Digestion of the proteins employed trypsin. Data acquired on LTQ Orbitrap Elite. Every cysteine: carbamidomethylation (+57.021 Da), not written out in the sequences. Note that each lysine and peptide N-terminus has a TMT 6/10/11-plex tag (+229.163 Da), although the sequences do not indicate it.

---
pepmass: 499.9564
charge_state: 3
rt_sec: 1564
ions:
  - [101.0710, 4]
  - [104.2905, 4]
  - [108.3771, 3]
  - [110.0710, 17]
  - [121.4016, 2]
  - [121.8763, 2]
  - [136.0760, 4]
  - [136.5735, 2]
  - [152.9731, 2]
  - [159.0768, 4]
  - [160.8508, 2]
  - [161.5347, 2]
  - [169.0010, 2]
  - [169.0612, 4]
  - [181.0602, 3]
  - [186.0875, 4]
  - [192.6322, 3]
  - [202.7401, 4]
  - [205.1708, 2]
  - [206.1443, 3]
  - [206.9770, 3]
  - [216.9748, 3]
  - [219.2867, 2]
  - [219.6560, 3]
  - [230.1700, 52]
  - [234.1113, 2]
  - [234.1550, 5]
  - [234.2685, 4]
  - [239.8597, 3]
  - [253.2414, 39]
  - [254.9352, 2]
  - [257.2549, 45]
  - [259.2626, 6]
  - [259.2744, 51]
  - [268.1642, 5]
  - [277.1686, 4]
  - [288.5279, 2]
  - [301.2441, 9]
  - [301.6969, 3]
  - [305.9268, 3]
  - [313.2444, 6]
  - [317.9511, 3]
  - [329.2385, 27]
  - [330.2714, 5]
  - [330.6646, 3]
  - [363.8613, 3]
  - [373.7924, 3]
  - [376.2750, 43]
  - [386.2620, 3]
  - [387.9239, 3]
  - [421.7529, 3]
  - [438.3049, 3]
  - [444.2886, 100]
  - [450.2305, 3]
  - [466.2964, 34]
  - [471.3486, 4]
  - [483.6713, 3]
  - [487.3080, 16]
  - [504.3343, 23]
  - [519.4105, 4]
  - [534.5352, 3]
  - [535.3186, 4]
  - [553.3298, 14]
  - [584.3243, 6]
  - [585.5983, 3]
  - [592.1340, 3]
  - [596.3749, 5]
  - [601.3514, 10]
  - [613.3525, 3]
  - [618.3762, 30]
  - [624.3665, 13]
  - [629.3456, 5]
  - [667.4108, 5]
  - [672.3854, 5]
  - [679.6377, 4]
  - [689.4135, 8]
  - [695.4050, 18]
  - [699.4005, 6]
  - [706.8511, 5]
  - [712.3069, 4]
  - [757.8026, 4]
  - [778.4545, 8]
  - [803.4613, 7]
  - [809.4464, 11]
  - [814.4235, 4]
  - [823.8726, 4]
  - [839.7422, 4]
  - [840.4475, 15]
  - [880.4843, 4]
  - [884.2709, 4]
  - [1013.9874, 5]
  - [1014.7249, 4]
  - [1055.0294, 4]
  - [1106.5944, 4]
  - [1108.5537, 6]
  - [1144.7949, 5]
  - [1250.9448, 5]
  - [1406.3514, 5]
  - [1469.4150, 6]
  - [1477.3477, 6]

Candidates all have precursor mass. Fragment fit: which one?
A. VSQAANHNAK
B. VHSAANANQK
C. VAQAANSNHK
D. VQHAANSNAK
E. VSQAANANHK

Result: B, VHSAANANQK. The number of matched b and y ions is 2 for A, 13 for B, 2 for C, 2 for D and 2 for E.

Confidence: 99%
Assignments: 101.0710 immonium Q, 110.0710 immonium H, 230.1700 whole tag, 268.1642 b3-H2O²⁺, 277.1686 b3²⁺, 301.2441 a1, 329.2385 b1, 376.2750 y1, 438.3049 a2, 466.2964 b2, 487.3080 y2-NH3, 504.3343 y2, 535.3186 b3-H2O, 553.3298 b3, 596.3749 a4, 601.3514 y3-NH3, 618.3762 y3, 624.3665 b4, 667.4108 a5, 672.3854 y4-NH3, 689.4135 y4, 695.4050 b5, 803.4613 y5, 809.4464 b6, 880.4843 b7